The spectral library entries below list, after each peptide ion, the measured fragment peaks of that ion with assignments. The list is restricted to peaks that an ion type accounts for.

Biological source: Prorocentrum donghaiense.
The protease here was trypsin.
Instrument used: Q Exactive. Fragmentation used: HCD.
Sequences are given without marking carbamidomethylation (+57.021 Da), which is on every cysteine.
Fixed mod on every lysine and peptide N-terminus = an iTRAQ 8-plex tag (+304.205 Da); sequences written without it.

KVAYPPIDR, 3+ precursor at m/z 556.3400
> 930.505 | 30 "y8"
> 831.435 | 33 "y7"
> 760.404 | 11 "y6"
> 597.336 | 64 "y5"
> 580.310 | 26 "y5-NH3"
> 500.283 | 33 "y4"
> 454.308 | 41 "b3^2"
> 423.224 | 10 "internal-PPID"
> 418.789 | 46 "b2^2"
> 369.257 | 80 "b1^2"
> 308.198 | 8 "internal-PPI"
> 305.210 | 34 "cleaved tag"
> 299.173 | 9 "y5^2"
> 273.118 | 7 "y2-NH3"
> 175.119 | 100 "y1"
> 158.093 | 10 "y1-NH3"
> 136.076 | 32 "immonium Y"
Posterior probability: 99%